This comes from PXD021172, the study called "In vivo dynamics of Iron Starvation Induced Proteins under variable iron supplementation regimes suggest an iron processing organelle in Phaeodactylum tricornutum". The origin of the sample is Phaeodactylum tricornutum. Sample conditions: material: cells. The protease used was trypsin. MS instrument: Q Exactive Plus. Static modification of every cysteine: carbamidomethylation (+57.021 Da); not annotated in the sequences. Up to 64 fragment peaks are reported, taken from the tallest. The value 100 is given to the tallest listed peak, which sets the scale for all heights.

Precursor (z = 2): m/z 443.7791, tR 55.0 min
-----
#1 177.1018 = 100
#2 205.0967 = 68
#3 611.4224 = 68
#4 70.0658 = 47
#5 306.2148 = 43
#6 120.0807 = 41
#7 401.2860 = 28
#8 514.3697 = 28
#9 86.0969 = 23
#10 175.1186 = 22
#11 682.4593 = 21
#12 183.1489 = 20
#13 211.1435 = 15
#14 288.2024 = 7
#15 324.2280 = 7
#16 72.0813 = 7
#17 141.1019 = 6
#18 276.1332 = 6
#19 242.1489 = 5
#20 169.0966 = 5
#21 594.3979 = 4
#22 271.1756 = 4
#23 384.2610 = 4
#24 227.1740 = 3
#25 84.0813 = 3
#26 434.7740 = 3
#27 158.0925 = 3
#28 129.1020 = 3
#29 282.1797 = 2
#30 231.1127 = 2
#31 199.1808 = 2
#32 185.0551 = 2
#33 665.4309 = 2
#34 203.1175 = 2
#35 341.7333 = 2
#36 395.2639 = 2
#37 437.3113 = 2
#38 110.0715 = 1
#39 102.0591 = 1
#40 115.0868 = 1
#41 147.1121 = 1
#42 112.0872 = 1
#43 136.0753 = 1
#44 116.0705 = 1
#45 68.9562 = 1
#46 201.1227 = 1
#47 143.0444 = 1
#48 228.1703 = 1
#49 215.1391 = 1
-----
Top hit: GFAPLLLR (high, 99%)
Share of listed intensity explained: 94%
Bonds covered: 6 of 7
Source protein: Peroxidase domain-containing protein (PHATRDRAFT_bd1645, B7S401)
Species: Phaeodactylum tricornutum
Stretches of unproven order: G1-F2
Fragment annotation: 175.1186 [y_1]; 288.2024 [y_2]; 401.2860 [y_3]; 514.3697 [y_4]; 611.4224 [y_5]; 306.2148 [y_5^2]; 682.4593 [y_6]; 341.7333 [y_6^2]; 205.0967 [b_2]; 276.1332 [b_3]; 158.0925 [y_1-NH3]; 271.1756 [y_2-NH3]; 384.2610 [y_3-NH3]; 594.3979 [y_5-NH3]; 665.4309 [y_6-NH3]; 177.1018 [a_2]; 434.7740 [precursor-H2O^2]; 141.1019 [int(AP-CO)]; 169.0966 [int(AP)]; 183.1489 [int(PL-CO)]; 199.1808 [int(LL-CO)]; 211.1435 [int(PL)]; 227.1740 [int(LL)]; 282.1797 [int(APL)]; 324.2280 [int(PLL)]; 395.2639 [int(APLL)]; 437.3113 [int(PLLL)]; 70.0658 [P immonium]; 86.0969 [L/I immonium]; 112.0872 [R-NH3 immonium]; 120.0807 [F immonium]